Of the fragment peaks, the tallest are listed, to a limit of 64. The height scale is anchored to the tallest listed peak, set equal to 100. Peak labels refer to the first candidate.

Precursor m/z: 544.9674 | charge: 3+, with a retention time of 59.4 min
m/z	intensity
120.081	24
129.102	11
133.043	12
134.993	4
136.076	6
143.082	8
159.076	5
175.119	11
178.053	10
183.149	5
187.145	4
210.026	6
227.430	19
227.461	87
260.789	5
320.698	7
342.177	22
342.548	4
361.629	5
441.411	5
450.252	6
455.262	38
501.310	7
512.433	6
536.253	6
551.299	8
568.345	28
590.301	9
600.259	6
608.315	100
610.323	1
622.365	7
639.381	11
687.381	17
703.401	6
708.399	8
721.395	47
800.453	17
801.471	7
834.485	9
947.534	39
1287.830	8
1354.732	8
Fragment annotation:
| m/z | ion |
|---|---|
| 175.119 | y1 |
| 450.252 | y3 |
| 551.299 | y4 |
| 608.315 | y5 |
| 721.395 | y6 |
| 834.485 | y7 |
| 342.177 | b3 |
| 455.262 | b4 |
| 568.345 | b5 |
| 639.381 | b6 |
| 590.301 | y5-H2O |
| 129.102 | a1 |
| 159.076 | int. GT |
| 120.081 | F immonium |
| 133.043 | C(cam) immonium |
Best match: (+57.02)-VGQLLAC(+57.02)LIGTQFR, 0.75; anything else, 0.25
Neutral mass: 1631.880 Da

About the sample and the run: Sample from Mus musculus. Conditions of this sample: strain: C57BL/6; material: bone marrow; method: proteomics LC-MS/MS, Orbitrap Exploris 240. The protease used was trypsin.